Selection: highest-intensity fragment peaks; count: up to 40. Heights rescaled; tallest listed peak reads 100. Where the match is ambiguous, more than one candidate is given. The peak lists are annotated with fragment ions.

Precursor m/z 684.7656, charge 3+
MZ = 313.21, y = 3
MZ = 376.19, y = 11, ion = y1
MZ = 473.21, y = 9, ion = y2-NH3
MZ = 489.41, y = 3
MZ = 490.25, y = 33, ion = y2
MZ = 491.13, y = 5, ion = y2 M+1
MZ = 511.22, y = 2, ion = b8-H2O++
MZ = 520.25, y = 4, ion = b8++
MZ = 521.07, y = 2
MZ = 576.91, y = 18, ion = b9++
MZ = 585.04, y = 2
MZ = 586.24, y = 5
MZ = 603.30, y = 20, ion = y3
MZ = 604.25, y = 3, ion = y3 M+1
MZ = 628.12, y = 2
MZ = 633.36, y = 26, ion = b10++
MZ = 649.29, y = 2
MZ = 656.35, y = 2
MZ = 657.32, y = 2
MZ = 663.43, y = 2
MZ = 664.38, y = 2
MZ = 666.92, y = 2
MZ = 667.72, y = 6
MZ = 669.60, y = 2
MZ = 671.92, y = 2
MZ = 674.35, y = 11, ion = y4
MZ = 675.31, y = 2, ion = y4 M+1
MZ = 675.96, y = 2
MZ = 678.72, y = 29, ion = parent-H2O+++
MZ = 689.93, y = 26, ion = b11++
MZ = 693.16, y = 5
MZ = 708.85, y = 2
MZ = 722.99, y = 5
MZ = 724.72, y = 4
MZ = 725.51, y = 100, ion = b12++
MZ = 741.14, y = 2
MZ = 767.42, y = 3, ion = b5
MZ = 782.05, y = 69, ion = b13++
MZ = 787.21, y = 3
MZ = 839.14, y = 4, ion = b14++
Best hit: (tmt)-LPDLVNSAILLALNK(tmt) (high)
Calculated monoisotopic mass: 2051.2760 Da
Precursor mass error: -0.5 ppm
Matched intensity: 86%
Bonds covered: 8 of 14
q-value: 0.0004
Observed mass: 2051.275 Da

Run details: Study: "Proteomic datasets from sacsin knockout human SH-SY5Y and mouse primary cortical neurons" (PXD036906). Origin (species): Mus musculus. The proteins were cleaved with trypsin. Fragment ions were generated by CID. Fragment masses are of low resolution, good to about 0.5 m/z.